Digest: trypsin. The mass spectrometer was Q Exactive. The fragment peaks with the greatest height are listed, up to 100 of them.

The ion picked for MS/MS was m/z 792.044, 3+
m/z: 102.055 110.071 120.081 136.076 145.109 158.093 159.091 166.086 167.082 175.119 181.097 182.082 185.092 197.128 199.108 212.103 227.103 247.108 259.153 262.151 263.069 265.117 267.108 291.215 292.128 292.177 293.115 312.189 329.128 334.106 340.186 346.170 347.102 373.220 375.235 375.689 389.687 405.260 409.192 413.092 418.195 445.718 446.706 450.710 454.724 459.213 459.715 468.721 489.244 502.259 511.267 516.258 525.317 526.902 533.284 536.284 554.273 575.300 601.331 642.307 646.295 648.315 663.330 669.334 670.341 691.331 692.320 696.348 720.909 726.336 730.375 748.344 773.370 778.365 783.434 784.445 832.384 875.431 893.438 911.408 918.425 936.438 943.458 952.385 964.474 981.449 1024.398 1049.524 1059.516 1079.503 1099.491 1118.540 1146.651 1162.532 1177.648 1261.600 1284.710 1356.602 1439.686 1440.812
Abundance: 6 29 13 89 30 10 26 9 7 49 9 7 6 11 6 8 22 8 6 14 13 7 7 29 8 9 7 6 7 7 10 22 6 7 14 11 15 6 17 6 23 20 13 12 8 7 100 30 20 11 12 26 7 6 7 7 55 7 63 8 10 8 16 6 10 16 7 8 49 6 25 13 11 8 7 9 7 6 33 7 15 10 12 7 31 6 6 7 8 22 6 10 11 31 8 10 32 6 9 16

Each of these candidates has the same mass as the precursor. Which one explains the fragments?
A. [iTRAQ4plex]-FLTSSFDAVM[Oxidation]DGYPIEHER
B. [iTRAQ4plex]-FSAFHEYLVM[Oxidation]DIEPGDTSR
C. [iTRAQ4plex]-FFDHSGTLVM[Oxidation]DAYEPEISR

C
Per candidate, the matched b and y ions number 4 for A, 3 for B and 19 for C.

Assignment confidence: 0.99
Peak assignments: imm E = 102.055, imm H = 110.071, imm F = 120.081, imm Y = 136.076, whole tag = 145.109, y1-NH3 = 158.093, y1 = 175.119, int EP-CO = 199.108, int EP = 227.103, y2 = 262.151, int M[Oxidation]D = 263.069, int YE-CO = 265.117, b1 = 292.177, int YE = 293.115, int M[Oxidation]DA = 334.106, int PEI = 340.186, b4^2+ = 346.170, y3 = 375.235, b5^2+ = 389.687, b6-H2O^2+ = 409.192, b6^2+ = 418.195, b7-H2O^2+ = 459.715, b7^2+ = 468.721, b8-H2O^2+ = 516.258, b3 = 554.273, y5 = 601.331, b10^2+ = 648.315, b4 = 691.331, y6 = 730.375, b5 = 778.365, y7-H2O = 875.431, y7 = 893.438, b7-H2O = 918.425, b7 = 936.438, y8 = 964.474, b8 = 1049.524, y9 = 1079.503, y10-CH4SO = 1162.532, y11-CH4SO = 1261.600